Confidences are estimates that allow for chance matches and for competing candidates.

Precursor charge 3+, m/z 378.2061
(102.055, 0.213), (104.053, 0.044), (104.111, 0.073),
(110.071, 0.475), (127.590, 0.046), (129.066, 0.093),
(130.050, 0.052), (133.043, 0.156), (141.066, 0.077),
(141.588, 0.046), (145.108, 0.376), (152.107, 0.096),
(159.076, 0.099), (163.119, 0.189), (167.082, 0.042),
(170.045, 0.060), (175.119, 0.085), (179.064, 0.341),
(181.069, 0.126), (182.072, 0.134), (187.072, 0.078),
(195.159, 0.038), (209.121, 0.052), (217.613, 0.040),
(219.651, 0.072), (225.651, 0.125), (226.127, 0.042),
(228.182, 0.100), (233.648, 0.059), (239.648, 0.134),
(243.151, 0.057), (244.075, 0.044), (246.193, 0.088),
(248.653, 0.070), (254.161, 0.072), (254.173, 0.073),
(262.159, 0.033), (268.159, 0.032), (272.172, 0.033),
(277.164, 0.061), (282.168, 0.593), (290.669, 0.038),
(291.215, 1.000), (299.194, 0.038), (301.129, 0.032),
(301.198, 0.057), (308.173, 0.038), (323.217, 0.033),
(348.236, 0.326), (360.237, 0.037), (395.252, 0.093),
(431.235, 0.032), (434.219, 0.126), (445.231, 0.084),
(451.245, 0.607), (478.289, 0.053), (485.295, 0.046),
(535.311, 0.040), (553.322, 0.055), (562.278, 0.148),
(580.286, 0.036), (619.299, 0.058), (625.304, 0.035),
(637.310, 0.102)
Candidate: (+144.10)-HLTGEC(+57.02)K(+144.10)
Match confidence: 0.99
Modifications: an iTRAQ 4-plex tag on the N-terminus, carbamidomethylation on C6 and an iTRAQ 4-plex tag on K7 | Calculated monoisotopic mass: 1131.5950 Da | Error: +1.3 ppm | Matched intensity: 62% | Backbone bonds with an ion: 6 of 6 | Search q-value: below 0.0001 | Protein match: Testis-specific serine/threonine-protein kinase 1 (Tssk1b, Q61241) | Location: 240-246 | Protein's organism: Mus musculus | Precursor neutral mass: 1131.596 Da | Order not shown by the fragments: none
Peaks accounted for: y1 = 291.22, y2 = 451.25, y2++ = 226.13, y3 = 580.29, y4 = 637.31, b1 = 282.17, b1++ = 141.59, b2 = 395.25, b3++ = 248.65, b4 = 553.32, b4++ = 277.16, y2-NH3 = 434.22, y2-NH3++ = 217.61, y3-H2O = 562.28, y4-H2O = 619.30, b3-H2O = 478.29, b3-H2O++ = 239.65, b4-H2O = 535.31, b4-H2O++ = 268.16, a1 = 254.17, int(TG-H2O) = 141.07, int(TG) = 159.08, int(GE) = 187.07, immonium E = 102.06, immonium H = 110.07, immonium C(cam) = 133.04, tag ion = 145.11

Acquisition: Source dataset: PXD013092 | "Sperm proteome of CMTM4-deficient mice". The sample was prepared from Mus musculus. The digesting enzyme was trypsin. The mass spectrometer was Q Exactive.